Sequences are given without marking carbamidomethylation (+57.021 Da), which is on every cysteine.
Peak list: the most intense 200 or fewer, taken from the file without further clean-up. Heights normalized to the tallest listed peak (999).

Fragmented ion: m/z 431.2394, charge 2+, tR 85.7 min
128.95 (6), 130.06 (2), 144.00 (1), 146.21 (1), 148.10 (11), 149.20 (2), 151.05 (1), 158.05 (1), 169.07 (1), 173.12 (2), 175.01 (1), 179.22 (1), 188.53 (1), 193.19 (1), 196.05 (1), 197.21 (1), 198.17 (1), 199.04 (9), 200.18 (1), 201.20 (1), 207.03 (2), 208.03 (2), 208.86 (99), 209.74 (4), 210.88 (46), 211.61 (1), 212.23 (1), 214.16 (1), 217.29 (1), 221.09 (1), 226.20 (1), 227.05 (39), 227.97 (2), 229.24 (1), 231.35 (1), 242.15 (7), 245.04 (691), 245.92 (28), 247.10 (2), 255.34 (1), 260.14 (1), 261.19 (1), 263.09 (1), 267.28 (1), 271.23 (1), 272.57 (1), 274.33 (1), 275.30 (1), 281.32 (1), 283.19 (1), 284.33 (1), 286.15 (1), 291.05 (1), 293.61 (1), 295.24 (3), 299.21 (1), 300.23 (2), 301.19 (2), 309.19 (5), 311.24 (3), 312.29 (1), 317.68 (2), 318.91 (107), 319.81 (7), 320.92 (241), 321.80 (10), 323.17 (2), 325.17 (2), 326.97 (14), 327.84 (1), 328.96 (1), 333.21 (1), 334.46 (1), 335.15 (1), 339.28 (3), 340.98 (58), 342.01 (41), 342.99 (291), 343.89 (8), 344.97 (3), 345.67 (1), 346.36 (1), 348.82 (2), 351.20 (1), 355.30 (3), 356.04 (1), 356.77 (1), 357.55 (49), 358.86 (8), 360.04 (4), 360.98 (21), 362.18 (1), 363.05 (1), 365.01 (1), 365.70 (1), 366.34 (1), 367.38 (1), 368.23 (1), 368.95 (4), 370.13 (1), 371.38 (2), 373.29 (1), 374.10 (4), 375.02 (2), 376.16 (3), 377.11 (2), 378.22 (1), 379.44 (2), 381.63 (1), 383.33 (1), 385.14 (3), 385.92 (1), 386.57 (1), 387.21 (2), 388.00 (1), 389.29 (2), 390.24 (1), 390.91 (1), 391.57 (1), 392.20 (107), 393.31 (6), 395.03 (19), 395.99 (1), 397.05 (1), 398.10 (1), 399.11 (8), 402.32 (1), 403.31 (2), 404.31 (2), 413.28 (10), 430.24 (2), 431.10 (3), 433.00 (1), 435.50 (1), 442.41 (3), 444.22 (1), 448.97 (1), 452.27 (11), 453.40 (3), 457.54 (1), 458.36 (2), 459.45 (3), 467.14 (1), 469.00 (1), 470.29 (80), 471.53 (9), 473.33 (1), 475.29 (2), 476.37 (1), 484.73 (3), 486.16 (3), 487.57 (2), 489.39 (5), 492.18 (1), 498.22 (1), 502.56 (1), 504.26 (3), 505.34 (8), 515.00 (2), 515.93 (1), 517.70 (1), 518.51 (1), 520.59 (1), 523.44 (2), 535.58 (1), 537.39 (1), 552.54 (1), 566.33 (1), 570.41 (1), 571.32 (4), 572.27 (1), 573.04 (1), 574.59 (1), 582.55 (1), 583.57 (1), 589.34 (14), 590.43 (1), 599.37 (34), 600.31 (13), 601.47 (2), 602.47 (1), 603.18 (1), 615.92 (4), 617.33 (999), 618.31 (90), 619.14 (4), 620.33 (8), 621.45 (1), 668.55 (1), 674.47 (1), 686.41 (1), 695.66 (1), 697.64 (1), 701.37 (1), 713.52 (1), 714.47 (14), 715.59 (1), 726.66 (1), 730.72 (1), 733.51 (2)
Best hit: VKELFPE
Probability: 40%
Close rivals: KLDLFPE [40%]
Different peptides fit this precursor.
Interpreted peaks (top candidate):
245.04 y2+
392.20 y3+
470.29 b4+
617.33 b5+
227.05 y2-H2O+
599.37 b5-H2O+
393.31 y3+ 13C
600.31 b5-H2O+ 13C
618.31 b5+ 13C

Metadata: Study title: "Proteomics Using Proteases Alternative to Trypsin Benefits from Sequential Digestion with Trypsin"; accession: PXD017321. The sample material stems from Schizosaccharomyces pombe OY26. Recorded for this sample: strain: oy26; material: whole cell lysate; extract: in-gel digest with GluC. The protease used was Glu-C. Spectra were acquired by CID fragmentation; the instrument was LTQ Orbitrap Elite. Fragment tolerance: 0.5 m/z.